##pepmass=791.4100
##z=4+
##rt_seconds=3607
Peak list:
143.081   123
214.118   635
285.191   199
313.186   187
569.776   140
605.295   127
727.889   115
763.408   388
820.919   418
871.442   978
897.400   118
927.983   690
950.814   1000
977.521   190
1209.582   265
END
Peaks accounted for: 1209.582 -> b11; 927.983 -> b17 2+; 977.521 -> b18 2+
Putative IDs:
1) VAFSNQQSYIAAISARFVQLQHGDIDKR | uncertain, 45%
2) none of these | uncertain, 55%
Measured neutral mass: 3161.611 Da

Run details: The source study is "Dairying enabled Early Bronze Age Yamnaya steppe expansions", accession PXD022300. Conditions of this sample: organism: Homo sapiens; material: dental calculus (ancient). Digestion of the proteins employed trypsin. Acquisition instrument: Q Exactive HF.